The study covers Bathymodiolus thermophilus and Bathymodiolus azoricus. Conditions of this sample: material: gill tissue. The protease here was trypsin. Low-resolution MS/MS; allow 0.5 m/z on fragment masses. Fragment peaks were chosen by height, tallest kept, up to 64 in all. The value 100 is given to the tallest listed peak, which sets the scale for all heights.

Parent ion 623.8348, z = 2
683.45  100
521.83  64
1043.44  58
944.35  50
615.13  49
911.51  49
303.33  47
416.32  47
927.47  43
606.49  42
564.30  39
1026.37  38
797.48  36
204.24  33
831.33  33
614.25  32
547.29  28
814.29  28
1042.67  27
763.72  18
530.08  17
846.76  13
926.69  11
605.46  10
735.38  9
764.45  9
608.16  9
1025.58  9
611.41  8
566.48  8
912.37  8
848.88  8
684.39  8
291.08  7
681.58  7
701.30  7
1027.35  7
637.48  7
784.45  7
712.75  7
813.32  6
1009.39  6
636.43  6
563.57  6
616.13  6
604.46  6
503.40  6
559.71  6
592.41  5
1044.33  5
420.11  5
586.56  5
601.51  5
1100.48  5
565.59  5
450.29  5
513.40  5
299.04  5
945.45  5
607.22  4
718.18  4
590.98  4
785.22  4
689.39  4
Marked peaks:
y2: 204.24
y3: 303.33
y4: 416.32
y7: 683.45
y8: 797.48
y9: 911.51
y10: 1042.67
y10²⁺: 521.83
b4: 450.29
b5: 564.30
b7: 718.18
b8: 831.33
b9: 944.35
b10: 1043.44
b11: 1100.48
b5-NH3: 547.29
b7-NH3: 701.30
b8-H2O: 813.32
b8-NH3: 814.29
b10-H2O or y10-NH3: 1025.58
parent-H2O²⁺: 615.13
y7 M+1: 684.39
y9 M+1: 912.37
b9 M+1: 945.45
b10 M+1: 1044.33
Rank 1: GFMNNPGLIVGK [99%]
Modified residues: none | Theoretical neutral mass: 1245.6540 Da | Cleavages seen: 9 of 11 | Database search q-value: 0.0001 | Order taken from the database: G1-F2, P6-G7